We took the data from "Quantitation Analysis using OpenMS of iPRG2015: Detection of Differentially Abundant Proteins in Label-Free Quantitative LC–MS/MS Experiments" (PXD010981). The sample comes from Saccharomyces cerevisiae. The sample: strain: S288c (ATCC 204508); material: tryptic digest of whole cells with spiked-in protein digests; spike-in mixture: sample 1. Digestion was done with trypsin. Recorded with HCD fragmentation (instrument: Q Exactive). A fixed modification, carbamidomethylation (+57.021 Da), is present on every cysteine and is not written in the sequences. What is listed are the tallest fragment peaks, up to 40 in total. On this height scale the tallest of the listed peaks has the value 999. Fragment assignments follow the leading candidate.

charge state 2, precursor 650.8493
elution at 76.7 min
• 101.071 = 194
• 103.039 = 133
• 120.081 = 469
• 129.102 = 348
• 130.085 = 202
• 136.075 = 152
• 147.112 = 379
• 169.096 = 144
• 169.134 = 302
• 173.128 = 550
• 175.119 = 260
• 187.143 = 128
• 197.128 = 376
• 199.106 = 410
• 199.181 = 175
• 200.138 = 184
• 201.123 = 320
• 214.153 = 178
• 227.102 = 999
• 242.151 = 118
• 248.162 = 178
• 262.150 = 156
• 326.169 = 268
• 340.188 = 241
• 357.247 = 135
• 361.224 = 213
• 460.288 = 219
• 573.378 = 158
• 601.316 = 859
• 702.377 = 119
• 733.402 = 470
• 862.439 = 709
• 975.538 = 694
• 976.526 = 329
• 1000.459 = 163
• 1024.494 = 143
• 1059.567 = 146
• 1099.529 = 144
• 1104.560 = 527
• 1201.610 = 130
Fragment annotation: y1+ +R = 175.119 | y2+ +S = 262.150 | y3+ +V = 361.224 | y4+ +V = 460.288 | y5+ +L = 573.378 | y6+ +C = 733.402 | y7+ +E = 862.439 | y8+ +I = 975.538 | y9+ +E = 1104.560 | y10+ +P = 1201.610 | y10++ = 601.316 | b2+ +VP = 197.128 | b3+ +E = 326.169 | a2+ = 169.134 | internal-PE-CO = 199.106 | internal-PE = 227.102 | internal-PEI = 340.188
Best match: VPEIECLVVSR
ID confidence: 0.99
Alternative assignments: n/a
Molecular formula: C56H97N15O18S | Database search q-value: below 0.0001 | Protein: Phosphopantetheine adenylyltransferase (CAB4, P53332) | Residues: 230-240 | Observed mass: 1299.684 Da | Stretches of unproven order: none